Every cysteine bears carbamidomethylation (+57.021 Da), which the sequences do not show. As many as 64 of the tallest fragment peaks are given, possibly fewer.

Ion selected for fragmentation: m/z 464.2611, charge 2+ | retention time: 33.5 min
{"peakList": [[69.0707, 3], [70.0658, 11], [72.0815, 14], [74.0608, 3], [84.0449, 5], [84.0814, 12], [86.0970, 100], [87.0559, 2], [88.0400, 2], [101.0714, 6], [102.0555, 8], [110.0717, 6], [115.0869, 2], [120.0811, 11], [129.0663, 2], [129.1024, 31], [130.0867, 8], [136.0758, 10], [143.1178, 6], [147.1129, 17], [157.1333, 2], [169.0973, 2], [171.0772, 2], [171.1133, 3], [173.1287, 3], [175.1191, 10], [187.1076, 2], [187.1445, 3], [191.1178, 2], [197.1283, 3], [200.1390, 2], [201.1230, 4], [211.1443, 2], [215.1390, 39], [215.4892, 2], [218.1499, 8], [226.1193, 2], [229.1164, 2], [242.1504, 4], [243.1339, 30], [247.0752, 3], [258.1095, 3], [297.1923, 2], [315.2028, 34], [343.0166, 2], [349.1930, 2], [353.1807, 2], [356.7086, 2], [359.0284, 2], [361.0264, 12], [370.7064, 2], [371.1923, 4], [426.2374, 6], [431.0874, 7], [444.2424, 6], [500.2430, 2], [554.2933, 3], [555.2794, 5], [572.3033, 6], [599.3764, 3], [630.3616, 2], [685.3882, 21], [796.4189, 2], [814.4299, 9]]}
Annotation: 147.1129 y1; 218.1499 y2; 315.2028 y3; 444.2424 y4; 572.3033 y5; 685.3882 y6; 814.4299 y7; 243.1339 b2; 129.1024 y1-H2O; 130.0867 y1-NH3; 200.1390 y2-H2O; 201.1230 y2-NH3; 297.1923 y3-H2O; 426.2374 y4-H2O; 554.2933 y5-H2O; 555.2794 y5-NH3; 796.4189 y7-H2O; 215.1390 a2; 169.0973 internal PA; 242.1504 internal IQ; 258.1095 internal QE; 353.1807 internal EIQ-H2O; 371.1923 internal EIQ; 70.0658 imm. P; 84.0449 imm. E-H2O; 84.0814 imm. K-NH3; 86.0970 imm. L/I; 101.0714 imm. Q; 102.0555 imm. E
Matches:
1) IEIQEPAK - 0.99
Chemical formula: C41H70N10O14 | Explained intensity: 74% | Bond coverage: 7 of 7 | From protein: protein-synthesizing GTPase (EIF2S3, D8LMY1) | Position in protein: 441-448 | Neutral mass: 926.508 Da | Order taken from the database: none

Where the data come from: In terms of species, the sample is from Ectocarpus siliculosus. Recorded for this sample: strain: Ec32; material: histones from isolated nuclei; extract: acid-extracted histones, SDS-PAGE gel band, protease digest. Protease used: trypsin. Fragment spectra were generated by HCD and measured on Q Exactive HF-X.